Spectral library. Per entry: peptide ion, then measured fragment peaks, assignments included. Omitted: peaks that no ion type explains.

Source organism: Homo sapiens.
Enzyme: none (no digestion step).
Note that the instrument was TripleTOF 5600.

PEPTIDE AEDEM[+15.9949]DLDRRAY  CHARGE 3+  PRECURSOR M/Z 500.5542
173.0950 (264) [a2]
283.1650 (88) [y4++]
409.2210 (15) [y3]
454.7340 (51) [y7++]
496.2460 (54) [y8-CH4SO++]
528.2470 (58) [y8++]
548.2910 (21) [y4-NH3]
565.3170 (75) [y4]
592.7700 (124) [y9++]
618.2810 (461) [y10-CH4SO++]
624.2610 (14) [b10++]
650.2810 (1000) [y10++]
663.3140 (25) [y5-NH3]
682.8030 (125) [y11-CH4SO++]
705.8010 (93) [y11-H2O++]
714.7980 (234) [y11++]
776.4090 (15) [y6-NH3]
793.4210 (166) [y6]
891.4100 (17) [y7-NH3]
1120.5310 (190) [y9-CH4SO]
1166.5170 (52) [y9-H2O]
1281.5601 (64) [y10-H2O]
1410.6021 (29) [y11-H2O]
1499.6331 (324) [prec]
Assignment confidence: 99%

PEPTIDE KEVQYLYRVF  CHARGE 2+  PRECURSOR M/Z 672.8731
84.0800 (292) [K-NH3 immonium]
86.0960 (59) [L/I immonium]
240.1350 (216) [b2-H2O]
339.1990 (162) [b3-H2O]
697.4080 (154) [y5]
860.4660 (240) [y6]
988.5250 (84) [y7]
1087.5909 (116) [y8]
1198.6320 (49) [y9-H2O]
1216.6331 (150) [y9]
1344.7371 (1000) [prec]
Assignment confidence: 99%

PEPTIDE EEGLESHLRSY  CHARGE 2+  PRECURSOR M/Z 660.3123
136.0750 (135) [Y immonium]
231.1000 (248) [a2]
241.0800 (715) [b2-H2O]
298.1040 (357) [b3-H2O]
316.1160 (206) [b3]
338.1860 (213) [y5++]
425.2110 (184) [y3]
429.1970 (183) [b4]
531.2700 (570) [y9++]
538.2930 (641) [y4]
651.2980 (790) [prec-H2O++]
675.3590 (536) [y5]
745.3570 (141) [y6-NH3]
762.3800 (1000) [y6]
873.4260 (257) [y7-H2O]
891.4350 (781) [y7]
1004.5020 (154) [y8]
1033.5070 (194) [b9-H2O]
1061.5320 (342) [y9]
1138.5360 (241) [b10]
1172.5790 (162) [y10-H2O]
Assignment confidence: 99%

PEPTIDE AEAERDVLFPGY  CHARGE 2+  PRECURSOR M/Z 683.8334
120.0810 (70) [F immonium]
136.0770 (43) [Y immonium]
155.0820 (135) [int(PG)]
182.0840 (53) [y1]
201.0850 (75) [b2]
245.1280 (38) [int(FP)]
336.1570 (789) [y3]
401.1670 (48) [b4]
483.2210 (109) [y4]
655.2700 (79) [b6-NH3]
672.2910 (279) [b6]
754.3260 (46) [b7-NH3]
771.3580 (99) [b7]
884.4440 (472) [b8]
1003.5190 (490) [a9]
1031.5060 (1000) [b9]
Assignment confidence: 99%